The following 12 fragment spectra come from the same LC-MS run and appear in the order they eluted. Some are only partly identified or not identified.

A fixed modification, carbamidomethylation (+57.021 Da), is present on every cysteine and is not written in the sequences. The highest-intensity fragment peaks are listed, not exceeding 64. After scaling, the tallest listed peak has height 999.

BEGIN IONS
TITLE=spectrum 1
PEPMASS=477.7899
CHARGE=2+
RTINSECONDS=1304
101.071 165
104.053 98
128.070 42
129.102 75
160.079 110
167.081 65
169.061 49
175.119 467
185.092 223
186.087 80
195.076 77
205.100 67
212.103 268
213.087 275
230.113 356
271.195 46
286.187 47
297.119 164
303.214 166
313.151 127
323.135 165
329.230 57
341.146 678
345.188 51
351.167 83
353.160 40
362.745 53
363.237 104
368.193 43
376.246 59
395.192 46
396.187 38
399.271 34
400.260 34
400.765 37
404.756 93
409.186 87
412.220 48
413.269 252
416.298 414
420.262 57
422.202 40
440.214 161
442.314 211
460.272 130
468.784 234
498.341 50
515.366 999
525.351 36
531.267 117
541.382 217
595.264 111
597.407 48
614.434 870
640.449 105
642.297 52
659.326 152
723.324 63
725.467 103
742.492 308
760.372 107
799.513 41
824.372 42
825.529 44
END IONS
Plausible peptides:
* (+26.02)-EGQVVLKR | probable, 85%
Cleavages seen: 7 of 7
Peaks accounted for:
m/z 175.119: y1+
m/z 303.214: y2+
m/z 416.298: y3+
m/z 515.366: y4+
m/z 614.434: y5+
m/z 742.492: y6+
m/z 799.513: y7+
m/z 400.260: y7++
m/z 213.087: b2+
m/z 341.146: b3+
m/z 440.214: b4+
m/z 286.187: y2-NH3+
m/z 399.271: y3-NH3+
m/z 498.341: y4-NH3+
m/z 597.407: y5-NH3+
m/z 725.467: y6-NH3+
m/z 363.237: y6-NH3++
m/z 195.076: b2-H2O+
m/z 323.135: b3-H2O+
m/z 422.202: b4-H2O+
m/z 128.070: a1+
m/z 185.092: a2+
m/z 313.151: a3+
m/z 412.220: a4+
m/z 468.784: prec-H2O++
m/z 186.087: internal GQ
m/z 101.071: Q immonium

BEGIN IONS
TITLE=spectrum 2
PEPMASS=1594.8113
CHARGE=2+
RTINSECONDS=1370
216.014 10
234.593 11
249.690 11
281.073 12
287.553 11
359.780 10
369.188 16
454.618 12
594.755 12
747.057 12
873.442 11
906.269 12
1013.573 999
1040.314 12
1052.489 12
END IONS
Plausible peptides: unassigned

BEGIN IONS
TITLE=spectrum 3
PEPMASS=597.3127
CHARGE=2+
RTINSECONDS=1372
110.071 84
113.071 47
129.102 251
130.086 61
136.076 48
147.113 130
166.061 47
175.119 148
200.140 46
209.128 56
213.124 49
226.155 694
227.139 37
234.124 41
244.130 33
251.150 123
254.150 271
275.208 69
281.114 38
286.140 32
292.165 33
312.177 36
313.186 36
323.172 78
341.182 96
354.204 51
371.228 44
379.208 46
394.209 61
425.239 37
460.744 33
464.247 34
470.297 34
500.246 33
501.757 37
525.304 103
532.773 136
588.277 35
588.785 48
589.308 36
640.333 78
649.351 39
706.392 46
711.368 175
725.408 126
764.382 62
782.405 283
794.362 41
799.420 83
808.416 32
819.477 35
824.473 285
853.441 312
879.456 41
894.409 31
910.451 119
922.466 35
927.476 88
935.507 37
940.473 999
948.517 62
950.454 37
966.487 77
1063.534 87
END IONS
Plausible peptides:
* (+26.02)-NLSAAADSYKK | probable, 85%
Cleavages seen: 8 of 10
Peaks accounted for:
m/z 147.113: y1+
m/z 275.208: y2+
m/z 525.304: y4+
m/z 640.333: y5+
m/z 711.368: y6+
m/z 782.405: y7+
m/z 853.441: y8+
m/z 940.473: y9+
m/z 254.150: b2+
m/z 341.182: b3+
m/z 129.102: y1-H2O+
m/z 130.086: y1-NH3+
m/z 922.466: y9-H2O+
m/z 323.172: b3-H2O+
m/z 394.209: b4-H2O+
m/z 113.071: a1+
m/z 226.155: a2+
m/z 313.186: a3+
m/z 292.165: internal YK
m/z 136.076: Y immonium

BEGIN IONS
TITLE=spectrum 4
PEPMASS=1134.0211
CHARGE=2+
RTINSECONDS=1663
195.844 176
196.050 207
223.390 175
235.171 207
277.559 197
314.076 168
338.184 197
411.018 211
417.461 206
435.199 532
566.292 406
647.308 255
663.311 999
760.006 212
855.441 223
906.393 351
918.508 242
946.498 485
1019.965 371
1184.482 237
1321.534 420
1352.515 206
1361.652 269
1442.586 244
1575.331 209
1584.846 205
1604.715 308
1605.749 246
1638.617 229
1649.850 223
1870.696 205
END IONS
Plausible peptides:
* LDYRN(+0.98)GLIHYDSGDNSANNK | probable, 90%
Cleavages seen: 6 of 19
Peaks accounted for:
m/z 647.308: y6+
m/z 906.393: y9+
m/z 1184.482: y11+
m/z 1321.534: y12+
m/z 1604.715: y15+
m/z 1019.965: y18++
m/z 663.311: b5+
m/z 946.498: b8+
m/z 1361.652: b11+
m/z 918.508: a8+
m/z 435.199: internal DYR

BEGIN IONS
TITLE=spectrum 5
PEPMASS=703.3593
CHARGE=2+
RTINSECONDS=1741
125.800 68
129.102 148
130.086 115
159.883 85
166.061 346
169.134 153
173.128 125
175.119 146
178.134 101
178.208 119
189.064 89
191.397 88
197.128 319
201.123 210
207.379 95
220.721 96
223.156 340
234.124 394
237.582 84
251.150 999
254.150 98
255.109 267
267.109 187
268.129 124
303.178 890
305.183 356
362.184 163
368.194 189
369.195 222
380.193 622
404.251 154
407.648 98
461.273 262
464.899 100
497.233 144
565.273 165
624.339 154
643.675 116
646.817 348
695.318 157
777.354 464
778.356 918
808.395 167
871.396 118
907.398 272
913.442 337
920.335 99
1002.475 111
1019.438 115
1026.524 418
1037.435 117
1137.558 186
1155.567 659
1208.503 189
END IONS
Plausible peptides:
* LHEISW(+15.99)YGVGTK | favoured, 75%
Peaks accounted for:
m/z 305.183: y3+
m/z 404.251: y4+
m/z 461.273: y5+
m/z 624.339: y6+
m/z 913.442: y8+
m/z 1026.524: y9+
m/z 1155.567: y10+
m/z 646.817: y11++
m/z 251.150: b2+
m/z 380.193: b3+
m/z 1002.475: b8+
m/z 129.102: y1-H2O+
m/z 130.086: y1-NH3+
m/z 808.395: y7-H2O+
m/z 1137.558: y10-H2O+
m/z 362.184: b3-H2O+
m/z 223.156: a2+
m/z 173.128: internal IS-CO
m/z 201.123: internal IS
m/z 267.109: internal HE

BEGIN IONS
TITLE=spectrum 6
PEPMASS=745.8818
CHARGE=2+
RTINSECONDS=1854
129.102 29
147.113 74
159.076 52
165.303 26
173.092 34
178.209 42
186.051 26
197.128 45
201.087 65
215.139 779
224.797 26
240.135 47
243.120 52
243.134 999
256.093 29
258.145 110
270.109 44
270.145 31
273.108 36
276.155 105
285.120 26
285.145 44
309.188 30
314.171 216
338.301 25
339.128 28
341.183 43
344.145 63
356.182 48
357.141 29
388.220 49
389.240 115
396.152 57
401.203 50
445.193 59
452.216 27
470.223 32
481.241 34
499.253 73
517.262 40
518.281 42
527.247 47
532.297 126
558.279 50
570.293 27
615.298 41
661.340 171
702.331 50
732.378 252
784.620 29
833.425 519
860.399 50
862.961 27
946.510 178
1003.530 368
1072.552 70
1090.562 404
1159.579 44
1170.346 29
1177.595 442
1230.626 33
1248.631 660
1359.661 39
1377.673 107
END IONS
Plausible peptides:
* IEASSGLTAEE(+14.02)IEK | favoured, 65%
* IEASSGLTAE(+14.02)EIEK | outside chance, 20%
Peaks accounted for for the leading candidate:
m/z 147.113: y1+
m/z 276.155: y2+
m/z 389.240: y3+
m/z 532.297: y4+
m/z 661.340: y5+
m/z 732.378: y6+
m/z 833.425: y7+
m/z 946.510: y8+
m/z 1003.530: y9+
m/z 1090.562: y10+
m/z 1177.595: y11+
m/z 1248.631: y12+
m/z 1377.673: y13+
m/z 243.134: b2+
m/z 314.171: b3+
m/z 401.203: b4+
m/z 129.102: y1-H2O+
m/z 258.145: y2-H2O+
m/z 1072.552: y10-H2O+
m/z 1159.579: y11-H2O+
m/z 1230.626: y12-H2O+
m/z 1359.661: y13-H2O+
m/z 470.223: b5-H2O+
m/z 527.247: b6-H2O+
m/z 215.139: a2+
m/z 159.076: internal AS
m/z 173.092: internal TA
m/z 201.087: internal EA
m/z 273.108: internal EE(+14.02)
m/z 344.145: internal AEE(+14.02)
m/z 445.193: internal TAEE(+14.02)

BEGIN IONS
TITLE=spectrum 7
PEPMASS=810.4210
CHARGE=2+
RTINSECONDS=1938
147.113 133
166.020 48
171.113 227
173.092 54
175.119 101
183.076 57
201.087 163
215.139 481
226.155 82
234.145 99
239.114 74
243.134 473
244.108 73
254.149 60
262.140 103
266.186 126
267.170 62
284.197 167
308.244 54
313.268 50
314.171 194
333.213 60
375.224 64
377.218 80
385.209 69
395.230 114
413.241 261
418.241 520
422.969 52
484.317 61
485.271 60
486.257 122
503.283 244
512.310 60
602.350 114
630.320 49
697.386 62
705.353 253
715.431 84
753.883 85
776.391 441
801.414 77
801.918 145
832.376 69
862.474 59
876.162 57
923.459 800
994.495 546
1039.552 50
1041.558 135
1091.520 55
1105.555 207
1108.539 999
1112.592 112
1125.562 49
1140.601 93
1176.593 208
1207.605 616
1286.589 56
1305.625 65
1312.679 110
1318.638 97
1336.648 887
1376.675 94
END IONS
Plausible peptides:
* (+42.01)-LKEVNAFATADGSVR | uncertain, 60%
* LK(+42.01)EVNAFATADGSVR | outside chance, 20%
Peaks accounted for for the leading candidate:
m/z 175.119: y1+
m/z 418.241: y4+
m/z 705.353: y7+
m/z 776.391: y8+
m/z 923.459: y9+
m/z 994.495: y10+
m/z 1108.539: y11+
m/z 1207.605: y12+
m/z 1336.648: y13+
m/z 284.197: b2+
m/z 413.241: b3+
m/z 512.310: b4+
m/z 697.386: b6+
m/z 630.320: b12++
m/z 1091.520: y11-NH3+
m/z 1318.638: y13-H2O+
m/z 266.186: b2-H2O+
m/z 267.170: b2-NH3+
m/z 395.230: b3-H2O+
m/z 484.317: a4+
m/z 801.414: prec-H2O++
m/z 801.918: prec-NH3++
m/z 173.092: internal AT

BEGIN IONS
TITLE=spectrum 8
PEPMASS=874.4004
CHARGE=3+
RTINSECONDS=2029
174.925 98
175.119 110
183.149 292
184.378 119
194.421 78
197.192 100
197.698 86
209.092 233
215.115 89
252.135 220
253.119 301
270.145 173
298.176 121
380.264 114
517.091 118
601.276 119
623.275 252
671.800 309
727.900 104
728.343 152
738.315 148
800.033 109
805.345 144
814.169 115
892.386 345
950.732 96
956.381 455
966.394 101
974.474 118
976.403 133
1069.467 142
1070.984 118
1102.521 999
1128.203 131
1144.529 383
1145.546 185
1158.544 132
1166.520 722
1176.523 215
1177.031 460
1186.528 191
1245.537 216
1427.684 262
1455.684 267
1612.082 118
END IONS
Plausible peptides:
* (+26.02)-DKPDEERGEYPIPISMTEEM(+15.99)GR | outside chance, 35%
Peaks accounted for:
m/z 175.119: y1+
m/z 738.315: y6+
m/z 956.381: y8+
m/z 1069.467: y9+
m/z 1166.520: y10+
m/z 1176.523: y20++
m/z 270.145: b2+
m/z 1245.537: b10+
m/z 623.275: b10++
m/z 671.800: b11++
m/z 1455.684: b12+
m/z 728.343: b12++
m/z 215.115: y2-NH3+
m/z 892.386: y8-CH4SO+
m/z 1102.521: y10-CH4SO+
m/z 1144.529: y20-CH4SO++
m/z 252.135: b2-H2O+
m/z 253.119: b2-NH3+
m/z 1186.528: b20-H2O++
m/z 1427.684: a12+
m/z 298.176: internal PIS
m/z 1177.031: y20++ isotope

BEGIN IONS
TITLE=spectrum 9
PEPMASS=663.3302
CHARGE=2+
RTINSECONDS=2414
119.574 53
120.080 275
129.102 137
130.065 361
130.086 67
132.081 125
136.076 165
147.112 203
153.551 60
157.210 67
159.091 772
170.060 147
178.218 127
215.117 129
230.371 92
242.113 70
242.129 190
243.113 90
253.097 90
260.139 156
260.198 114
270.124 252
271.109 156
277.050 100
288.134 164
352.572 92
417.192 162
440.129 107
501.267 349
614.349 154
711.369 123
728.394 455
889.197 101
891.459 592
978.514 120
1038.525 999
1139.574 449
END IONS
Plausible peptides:
* WTFYNLD(-18.01)GSIK | uncertain, 50%
* WTFYNLDGS(-18.01)IK | outside chance, 35%
Peaks accounted for for the leading candidate:
m/z 147.112: y1+
m/z 260.198: y2+
m/z 501.267: y5+
m/z 614.349: y6+
m/z 728.394: y7+
m/z 891.459: y8+
m/z 1038.525: y9+
m/z 1139.574: y10+
m/z 288.134: b2+
m/z 129.102: y1-H2O+
m/z 130.086: y1-NH3+
m/z 242.129: y5-H2O++
m/z 711.369: y7-NH3+
m/z 270.124: b2-H2O+
m/z 417.192: b3-H2O+
m/z 260.139: a2+
m/z 120.080: F immonium
m/z 136.076: Y immonium
m/z 159.091: W immonium

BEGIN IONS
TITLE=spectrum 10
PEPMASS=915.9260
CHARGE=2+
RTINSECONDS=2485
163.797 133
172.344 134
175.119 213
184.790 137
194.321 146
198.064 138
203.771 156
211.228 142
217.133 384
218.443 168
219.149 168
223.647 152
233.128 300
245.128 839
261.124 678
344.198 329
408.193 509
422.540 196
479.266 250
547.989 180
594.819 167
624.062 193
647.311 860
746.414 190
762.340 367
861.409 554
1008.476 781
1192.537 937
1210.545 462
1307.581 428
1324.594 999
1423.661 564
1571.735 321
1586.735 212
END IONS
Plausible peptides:
* YPFVNW(+15.99)FVDEQTNR | probable, 90%
Cleavages seen: 9 of 13
Peaks accounted for:
m/z 175.119: y1+
m/z 647.311: y5+
m/z 762.340: y6+
m/z 861.409: y7+
m/z 1008.476: y8+
m/z 1210.545: y9+
m/z 1324.594: y10+
m/z 1423.661: y11+
m/z 261.124: b2+
m/z 408.193: b3+
m/z 1192.537: y9-H2O+
m/z 233.128: a2+
m/z 217.133: internal PF-CO
m/z 245.128: internal PF
m/z 344.198: internal PFV

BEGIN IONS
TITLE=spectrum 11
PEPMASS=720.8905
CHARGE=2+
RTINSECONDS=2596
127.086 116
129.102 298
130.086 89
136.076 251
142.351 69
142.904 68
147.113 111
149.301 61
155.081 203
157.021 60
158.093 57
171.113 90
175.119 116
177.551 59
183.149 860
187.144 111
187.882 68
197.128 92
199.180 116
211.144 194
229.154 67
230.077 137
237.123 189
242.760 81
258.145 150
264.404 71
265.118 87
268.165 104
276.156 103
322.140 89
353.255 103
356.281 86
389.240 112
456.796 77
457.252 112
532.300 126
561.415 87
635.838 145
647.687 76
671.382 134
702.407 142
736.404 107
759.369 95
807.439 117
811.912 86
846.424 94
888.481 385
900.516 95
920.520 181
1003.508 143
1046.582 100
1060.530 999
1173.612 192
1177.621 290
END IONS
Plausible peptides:
* LGPIGDWGLE(+14.02)IEK | probable, 90%
Cleavages seen: 10 of 12
Peaks accounted for:
m/z 147.113: y1+
m/z 276.156: y2+
m/z 389.240: y3+
m/z 532.300: y4+
m/z 702.407: y6+
m/z 888.481: y7+
m/z 1003.508: y8+
m/z 1060.530: y9+
m/z 1173.612: y10+
m/z 635.838: y11++
m/z 171.113: b2+
m/z 268.165: b3+
m/z 129.102: y1-H2O+
m/z 130.086: y1-NH3+
m/z 258.145: y2-H2O+

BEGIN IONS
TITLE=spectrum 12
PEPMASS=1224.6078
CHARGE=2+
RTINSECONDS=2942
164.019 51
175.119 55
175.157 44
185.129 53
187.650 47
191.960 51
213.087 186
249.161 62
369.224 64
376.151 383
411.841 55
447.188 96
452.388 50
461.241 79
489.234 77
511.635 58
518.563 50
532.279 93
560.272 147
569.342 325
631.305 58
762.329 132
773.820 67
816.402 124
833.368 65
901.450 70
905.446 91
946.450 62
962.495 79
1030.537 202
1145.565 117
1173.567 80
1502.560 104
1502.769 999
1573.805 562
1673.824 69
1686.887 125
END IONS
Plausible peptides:
* AISDPDYIAPFLDTISCPPVTR | probable, 90%
Cleavages seen: 9 of 21
Peaks accounted for:
m/z 175.119: y1+
m/z 569.342: y5+
m/z 816.402: y7+
m/z 1030.537: y9+
m/z 1145.565: y10+
m/z 1502.769: y13+
m/z 1573.805: y14+
m/z 1686.887: y15+
m/z 185.129: b2+
m/z 762.329: b7+
m/z 946.450: b9+
m/z 213.087: internal DP
m/z 376.151: internal PDY
m/z 489.234: internal PDYI
m/z 560.272: internal PDYIA

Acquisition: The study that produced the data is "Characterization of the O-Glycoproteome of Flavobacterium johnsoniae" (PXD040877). The sample was sourced from Flavobacterium johnsoniae UW101. Cleavage enzyme: trypsin. Acquisition instrument: Orbitrap Fusion Lumos.